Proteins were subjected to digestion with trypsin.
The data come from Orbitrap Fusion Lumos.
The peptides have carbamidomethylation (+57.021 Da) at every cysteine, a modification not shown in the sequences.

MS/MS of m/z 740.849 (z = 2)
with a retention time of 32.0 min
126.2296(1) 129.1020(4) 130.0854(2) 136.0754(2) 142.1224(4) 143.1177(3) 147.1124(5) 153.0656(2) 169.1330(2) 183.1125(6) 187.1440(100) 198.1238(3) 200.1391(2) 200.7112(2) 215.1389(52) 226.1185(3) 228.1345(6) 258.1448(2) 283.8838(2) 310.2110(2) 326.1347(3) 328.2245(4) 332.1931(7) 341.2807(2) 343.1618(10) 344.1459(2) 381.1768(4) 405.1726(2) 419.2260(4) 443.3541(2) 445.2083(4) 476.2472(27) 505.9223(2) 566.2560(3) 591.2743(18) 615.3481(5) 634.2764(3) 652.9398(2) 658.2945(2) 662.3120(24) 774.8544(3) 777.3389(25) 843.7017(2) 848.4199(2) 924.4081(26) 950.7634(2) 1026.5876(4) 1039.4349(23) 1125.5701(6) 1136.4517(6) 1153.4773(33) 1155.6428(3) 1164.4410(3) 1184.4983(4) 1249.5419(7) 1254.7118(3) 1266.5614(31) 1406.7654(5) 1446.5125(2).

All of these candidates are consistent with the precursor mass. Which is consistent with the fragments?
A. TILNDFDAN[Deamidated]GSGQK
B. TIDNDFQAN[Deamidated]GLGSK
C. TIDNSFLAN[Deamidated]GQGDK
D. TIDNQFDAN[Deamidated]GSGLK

A, sequence TILNDFDAN[Deamidated]GSGQK.

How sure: 0.99
What each peak is:
  187.14 a2+
  215.14 b2+
  1153.48 y11+
  1266.56 y12+
  476.25 y5+
  924.41 y9+
  777.34 y8+
  662.31 y7+
  1039.43 y10+
  591.27 y6+
  343.16 int LND
  1249.54 y12-NH3+
  332.19 y3+
  1136.45 y11-NH3+
  228.13 int LN
  147.11 y1+
  419.23 y4+
  129.10 y1-H2O+
  328.22 b3+
  200.14 int LN-CO
  310.21 b3-H2O+
  258.14 y2-NH3+
  130.09 y1-NH3+